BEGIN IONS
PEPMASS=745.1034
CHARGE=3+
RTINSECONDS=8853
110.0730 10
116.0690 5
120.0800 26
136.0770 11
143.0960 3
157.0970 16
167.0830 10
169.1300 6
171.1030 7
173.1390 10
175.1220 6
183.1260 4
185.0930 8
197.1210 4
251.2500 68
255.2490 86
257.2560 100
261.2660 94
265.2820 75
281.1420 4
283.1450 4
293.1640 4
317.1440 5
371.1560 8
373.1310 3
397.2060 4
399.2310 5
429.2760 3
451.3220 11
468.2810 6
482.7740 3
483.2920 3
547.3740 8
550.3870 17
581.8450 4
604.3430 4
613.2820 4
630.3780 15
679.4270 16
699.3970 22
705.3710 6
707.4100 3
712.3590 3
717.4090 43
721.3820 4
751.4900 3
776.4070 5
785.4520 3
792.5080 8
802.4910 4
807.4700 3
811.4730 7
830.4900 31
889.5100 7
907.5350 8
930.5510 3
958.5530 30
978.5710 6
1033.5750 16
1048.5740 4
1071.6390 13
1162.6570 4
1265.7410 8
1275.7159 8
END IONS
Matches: {"(tmtpro)-PDLSIQLPSADLEVK(tmtpro)": "very high, 99%"}
PTMs: a TMTpro tag on the N-terminus and a TMTpro tag on K15; Elemental formula: C88[13C]14H171N19[15N]4O31; Monoisotopic mass: 2232.2862 Da; Share of listed intensity explained: 26%; Cleavages seen: 11 of 14; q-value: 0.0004; Precursor neutral mass: 2232.288 Da; Specificity: one end was not made by the enzyme; Order not shown by the fragments: P1-L3, P8-S9
Fragment ions: 371.1560 int PSAD; 451.3220 y1; 550.3870 y2; 581.8450 y8²⁺; 613.2820 int PSADLE; 630.3780 b3; 679.4270 y3; 699.3970 b4-H2O; 717.4090 b4; 792.5080 y4; 830.4900 b5; 907.5350 y5; 930.5510 a6; 958.5530 b6; 978.5710 y6; 1048.5740 y7-NH3; 1071.6390 b7; 1162.6570 y8

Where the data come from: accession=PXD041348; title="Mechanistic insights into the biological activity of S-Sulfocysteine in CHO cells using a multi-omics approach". Sample: Cricetulus griseus. Sample conditions: run type: fraction series; strain: CHO-K1 GS; material: cells; extract: tryptic peptides, high pH reversed-phase fraction; fraction: fraction 3. Proteins were proteolysed with trypsin. MS used: timsTOF Pro.